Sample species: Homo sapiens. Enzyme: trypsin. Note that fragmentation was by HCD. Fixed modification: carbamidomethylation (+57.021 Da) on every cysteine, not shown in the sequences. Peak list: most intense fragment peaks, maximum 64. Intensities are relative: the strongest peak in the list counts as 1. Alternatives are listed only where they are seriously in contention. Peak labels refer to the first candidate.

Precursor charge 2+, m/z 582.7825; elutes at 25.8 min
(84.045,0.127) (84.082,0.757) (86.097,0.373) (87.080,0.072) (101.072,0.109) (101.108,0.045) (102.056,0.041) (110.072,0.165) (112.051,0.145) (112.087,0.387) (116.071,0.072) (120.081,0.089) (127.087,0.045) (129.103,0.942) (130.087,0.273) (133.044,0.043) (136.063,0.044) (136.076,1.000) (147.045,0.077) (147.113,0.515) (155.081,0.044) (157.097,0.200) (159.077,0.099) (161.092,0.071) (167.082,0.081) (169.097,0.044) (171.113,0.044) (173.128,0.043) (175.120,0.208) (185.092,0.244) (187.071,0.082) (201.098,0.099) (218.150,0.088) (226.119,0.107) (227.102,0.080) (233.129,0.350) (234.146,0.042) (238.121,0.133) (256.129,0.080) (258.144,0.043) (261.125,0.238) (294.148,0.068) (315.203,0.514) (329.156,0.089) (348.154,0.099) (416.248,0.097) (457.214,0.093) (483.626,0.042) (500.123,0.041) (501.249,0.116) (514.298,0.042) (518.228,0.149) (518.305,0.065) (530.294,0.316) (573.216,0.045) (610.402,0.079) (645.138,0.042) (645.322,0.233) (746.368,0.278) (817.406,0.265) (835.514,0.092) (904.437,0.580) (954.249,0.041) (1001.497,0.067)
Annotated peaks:
imm. K-NH3	84.082
imm. K	101.108
y1-H2O+	129.103
y1-NH3+	130.087
imm. Y	136.076
y1+	147.113
int(PS-CO)	157.097
int(SA)	159.077
int(PS-H2O)	167.082
int(PA)	169.097
int(PS)	185.092
y2+	218.150
a2+	233.129
int(PSA-H2O)	238.121
int(PSA)	256.129
b2+	261.125
y3+	315.203
b3+	348.154
y4+	416.248
y10++	501.249
y5+	530.294
y6+	645.322
y7+	746.368
y8+	817.406
y9+	904.437
y10+	1001.497
Match: YPSATN[+0.9840]NTPAK, 0.95
Modified residues: deamidation on N6
Elemental formula: C50H77N13O19
Calculated monoisotopic mass: 1163.5459 Da
Error: +3.9 ppm
Explained intensity: 68%
Protein: Gem-associated protein 5 (GEMIN5, Q8TEQ6)
Location: 1188-1198
Neutral mass: 1163.550 Da
Order taken from the database: none